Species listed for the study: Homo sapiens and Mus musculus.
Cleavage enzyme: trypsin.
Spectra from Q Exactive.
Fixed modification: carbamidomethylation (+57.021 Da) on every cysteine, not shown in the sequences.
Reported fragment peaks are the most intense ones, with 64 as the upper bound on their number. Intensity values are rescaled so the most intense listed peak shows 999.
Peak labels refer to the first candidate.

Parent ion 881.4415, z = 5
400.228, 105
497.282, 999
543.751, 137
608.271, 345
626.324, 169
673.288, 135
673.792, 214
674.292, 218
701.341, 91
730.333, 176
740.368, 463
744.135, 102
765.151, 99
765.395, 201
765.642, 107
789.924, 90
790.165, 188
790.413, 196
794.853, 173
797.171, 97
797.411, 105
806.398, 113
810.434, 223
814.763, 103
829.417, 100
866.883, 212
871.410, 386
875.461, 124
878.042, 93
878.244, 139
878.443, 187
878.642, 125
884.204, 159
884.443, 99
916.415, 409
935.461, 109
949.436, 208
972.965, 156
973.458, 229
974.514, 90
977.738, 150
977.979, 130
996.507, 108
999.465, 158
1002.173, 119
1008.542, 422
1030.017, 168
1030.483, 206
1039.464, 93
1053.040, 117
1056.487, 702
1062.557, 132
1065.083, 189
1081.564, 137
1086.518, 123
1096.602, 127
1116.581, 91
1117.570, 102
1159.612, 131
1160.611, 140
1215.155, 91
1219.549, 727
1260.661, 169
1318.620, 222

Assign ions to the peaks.
400.228 y4; 497.282 y5 +P; 626.324 y6 +E; 740.368 y7 +N; 871.410 y8 +M; 999.465 y9 +Q; 1056.487 y10 +G; 1219.549 y11 +Y; 1318.620 y12 +V; 1116.581 y21++; 673.288 b6; 949.436 b8 +LY; 543.751 b9++ +H; 608.271 b10++ +E; 673.792 b11++ +M; 730.333 b12++ +I; 794.853 b13++ +E; 866.883 b15++ +SG; 916.415 b16++ +V; 972.965 b17++ +I; 1039.464 y10-NH3; 878.042 precursor-NH3^5; 674.292 b11++ M+1; 878.244 precursor-NH3^5 M+1; 878.443 precursor-NH3^5 M+2; 878.642 precursor-NH3^5 M+3; 973.458 b17++ M+1

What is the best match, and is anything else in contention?
TREGNDLYHEMIESGVINLKDATSKVALVYGQMNEPPGAR, 99%

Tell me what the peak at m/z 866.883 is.
The peak at m/z 866.883 belongs to b15++, i.e. the first 15 residues (TREGNDLYHEMIESG), charge 2+.

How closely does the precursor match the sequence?
Expected m/z 881.4410; deviation +0.6 ppm.

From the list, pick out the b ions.
b6, b8, b9, b10, b11, b12, b13, b15, b16 and b17.

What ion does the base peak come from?
The annotation at m/z 497.282 is y5, which stands for the last 5 residues (PPGAR), charge 1+.